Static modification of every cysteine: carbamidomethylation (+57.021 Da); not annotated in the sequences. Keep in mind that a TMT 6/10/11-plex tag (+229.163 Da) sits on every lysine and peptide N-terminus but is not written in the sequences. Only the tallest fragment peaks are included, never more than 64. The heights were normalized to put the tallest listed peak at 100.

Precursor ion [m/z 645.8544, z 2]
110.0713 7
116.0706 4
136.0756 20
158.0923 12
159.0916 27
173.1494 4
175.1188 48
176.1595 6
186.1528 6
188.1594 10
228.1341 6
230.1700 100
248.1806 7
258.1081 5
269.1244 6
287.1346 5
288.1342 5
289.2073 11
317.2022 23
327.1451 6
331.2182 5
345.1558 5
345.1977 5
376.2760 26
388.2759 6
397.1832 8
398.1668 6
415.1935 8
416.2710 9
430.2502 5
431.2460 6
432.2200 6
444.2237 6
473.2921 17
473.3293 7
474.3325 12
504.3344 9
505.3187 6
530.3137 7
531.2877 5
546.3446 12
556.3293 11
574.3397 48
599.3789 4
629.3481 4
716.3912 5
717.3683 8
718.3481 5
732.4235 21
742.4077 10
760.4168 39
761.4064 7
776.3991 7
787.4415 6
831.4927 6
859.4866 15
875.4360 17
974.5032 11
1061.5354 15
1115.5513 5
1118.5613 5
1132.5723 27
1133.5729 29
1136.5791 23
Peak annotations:
175.1188 → y1
432.2200 → y3
531.2877 → y4
717.3683 → y5
875.4360 → y7
974.5032 → y8
317.2022 → b1
416.2710 → b2
473.2921 → b3
574.3397 → b4
760.4168 → b5
859.4866 → b6
158.0923 → y1-NH3
287.1346 → y2-NH3
415.1935 → y3-NH3
556.3293 → b4-H2O
742.4077 → b5-H2O
289.2073 → a1
388.2759 → a2
546.3446 → a4
732.4235 → a5
831.4927 → a6
228.1341 → internal VQ
258.1081 → internal QE
288.1342 → internal TW
327.1451 → internal GTW-H2O
345.1558 → internal GTW
444.2237 → internal VGTW
159.0916 → imm(W)
230.1700 → tag ion
Putative peptide: SVGTWVQER (99%)
Molecular formula: C54[13C]4H92N15[15N]O17; Mass error: +0.9 ppm; Matched intensity: 62%; Backbone bonds with an ion: 7 of 8; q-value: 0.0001; Neutral mass: 1289.694 Da

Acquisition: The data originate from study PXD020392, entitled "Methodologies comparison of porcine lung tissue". Derived from Sus scrofa domesticus. The study compares lung proteomes of control pigs and pigs that breathed hydrogen sulfide, using this as a test case for MS2, SPS-MS3 and real-time-search MS3 acquisition of TMT-labelled peptides. All conditions are pooled in one TMT 11-plex, so each run holds a mix of control and H2S samples and differs only in acquisition method. Sample details: material: lung tissue; tmt mix: control and hydrogen sulfide inhalation lung samples; fraction: fraction 4. The peptides come from proteins digested with trypsin. The mass spectrometer used was Orbitrap Fusion Lumos, with HCD as the fragmentation method.